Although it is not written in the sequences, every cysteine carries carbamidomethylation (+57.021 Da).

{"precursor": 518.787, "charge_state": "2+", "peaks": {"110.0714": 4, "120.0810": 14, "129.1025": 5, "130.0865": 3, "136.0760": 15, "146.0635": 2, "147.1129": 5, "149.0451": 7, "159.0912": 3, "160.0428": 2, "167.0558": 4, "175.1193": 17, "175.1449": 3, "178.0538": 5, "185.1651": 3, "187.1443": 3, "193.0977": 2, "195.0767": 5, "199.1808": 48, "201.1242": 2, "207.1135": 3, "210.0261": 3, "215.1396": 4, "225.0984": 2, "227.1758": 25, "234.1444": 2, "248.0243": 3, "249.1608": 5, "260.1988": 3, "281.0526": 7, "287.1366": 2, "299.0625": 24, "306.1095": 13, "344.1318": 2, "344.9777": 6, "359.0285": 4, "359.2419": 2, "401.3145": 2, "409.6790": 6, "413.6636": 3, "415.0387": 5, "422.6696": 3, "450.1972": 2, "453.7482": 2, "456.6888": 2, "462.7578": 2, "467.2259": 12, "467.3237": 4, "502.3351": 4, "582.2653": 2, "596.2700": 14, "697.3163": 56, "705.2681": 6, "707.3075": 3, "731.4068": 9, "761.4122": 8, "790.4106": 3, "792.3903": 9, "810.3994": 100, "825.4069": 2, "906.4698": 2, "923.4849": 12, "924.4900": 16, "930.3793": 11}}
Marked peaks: 136.0760 immonium Y, 175.1193 y1, 187.1443 internal LT-CO, 199.1808 a2, 215.1396 internal LT, 227.1758 b2, 287.1366 y2-NH3, 450.1972 y3-NH3, 467.2259 y3, 596.2700 y4, 697.3163 y5, 792.3903 y6-H2O, 810.3994 y6, 923.4849 y7
Potential peptides:
* LLLTEYER (99%)
Molecular formula: C47H77N11O15; Calculated monoisotopic mass: 1035.5601 Da; Protein's organism: Mus musculus; Cleavage: one end was not made by the enzyme

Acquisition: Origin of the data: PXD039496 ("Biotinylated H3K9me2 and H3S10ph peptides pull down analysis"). This sample is of Mus musculus origin. The sample: strain: EGFP-SSC cell line; material: spermatogonial stem cell lysate; treatment: H3S10ph peptide bait; time: 48 h differentiation co-culture; extract: biotin-streptavidin peptide pull-down, on-bead digest. Enzyme: trypsin. Which instrument? Orbitrap Fusion Lumos. These are deconvoluted peaks, so an ion of higher charge, the precursor included, can appear at its 1+ m/z.